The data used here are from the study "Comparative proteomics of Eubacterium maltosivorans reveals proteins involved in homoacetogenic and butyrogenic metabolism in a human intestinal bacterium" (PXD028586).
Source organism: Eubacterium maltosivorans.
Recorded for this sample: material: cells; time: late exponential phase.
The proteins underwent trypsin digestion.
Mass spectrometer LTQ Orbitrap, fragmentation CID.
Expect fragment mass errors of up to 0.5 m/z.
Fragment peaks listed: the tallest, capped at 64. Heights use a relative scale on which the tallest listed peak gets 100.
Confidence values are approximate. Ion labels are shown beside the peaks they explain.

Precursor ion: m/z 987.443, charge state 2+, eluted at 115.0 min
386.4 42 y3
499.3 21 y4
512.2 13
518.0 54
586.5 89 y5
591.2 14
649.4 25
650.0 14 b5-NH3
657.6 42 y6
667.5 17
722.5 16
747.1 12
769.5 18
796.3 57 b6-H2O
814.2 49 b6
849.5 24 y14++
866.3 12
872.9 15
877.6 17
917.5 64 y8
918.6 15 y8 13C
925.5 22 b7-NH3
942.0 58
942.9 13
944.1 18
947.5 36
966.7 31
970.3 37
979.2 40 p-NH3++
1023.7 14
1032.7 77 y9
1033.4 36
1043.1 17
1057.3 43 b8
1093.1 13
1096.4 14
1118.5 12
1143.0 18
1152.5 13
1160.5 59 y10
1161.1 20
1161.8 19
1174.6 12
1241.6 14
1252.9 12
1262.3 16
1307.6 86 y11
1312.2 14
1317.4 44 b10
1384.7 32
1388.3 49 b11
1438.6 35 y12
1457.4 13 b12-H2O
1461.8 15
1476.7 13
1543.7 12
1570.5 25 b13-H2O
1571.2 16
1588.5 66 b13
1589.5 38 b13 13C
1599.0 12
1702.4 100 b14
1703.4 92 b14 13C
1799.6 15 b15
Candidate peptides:
1. EFQMMFQDPYASLNPR (0.99)
Calculated monoisotopic mass: 1972.8812 Da
Backbone bonds with an ion: 12 of 15
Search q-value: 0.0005
Protein: Dipeptide ABC transporter ATP-binding protein (CPZ25_008130, A0A4P9C706)
Position in protein: 98-113
Species: Eubacterium maltosivorans
Order not shown by the fragments: E1-F2, Q3-M4, P9-Y10